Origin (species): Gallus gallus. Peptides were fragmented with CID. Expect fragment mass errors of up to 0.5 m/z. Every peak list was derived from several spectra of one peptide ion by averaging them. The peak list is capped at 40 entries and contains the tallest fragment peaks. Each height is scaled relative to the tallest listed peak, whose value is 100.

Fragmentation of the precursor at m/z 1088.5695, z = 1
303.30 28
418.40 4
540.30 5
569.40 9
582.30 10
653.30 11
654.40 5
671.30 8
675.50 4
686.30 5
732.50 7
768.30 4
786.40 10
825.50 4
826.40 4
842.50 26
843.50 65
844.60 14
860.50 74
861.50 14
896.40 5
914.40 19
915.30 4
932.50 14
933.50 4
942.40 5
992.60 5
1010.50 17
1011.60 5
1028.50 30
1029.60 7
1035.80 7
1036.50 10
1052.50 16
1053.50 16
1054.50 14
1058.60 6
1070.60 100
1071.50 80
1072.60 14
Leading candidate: VEQGASVDKR
Match probability: 99%
Modified residues: none
Molecular formula: C44H77N15O17
Monoisotopic mass: 1087.5622 Da
Explained intensity: 57%
Bonds covered: 5 of 9
Protein match: Ovomucoid (P01005)
Taxon: Gallus gallus
Fragment matches: y2 = 303.30, b7-H2O = 653.30, b7-H2O isotope = 654.40, y6 = 675.50, y7 = 732.50, b8-H2O = 768.30, b8 = 786.40, y8-H2O = 842.50, y8-NH3 = 843.50, y8-NH3 isotope = 844.60, y8 = 860.50, y8 isotope = 861.50, b9-H2O = 896.40, b9 = 914.40, b9 isotope = 915.30, parent-H2O = 1070.60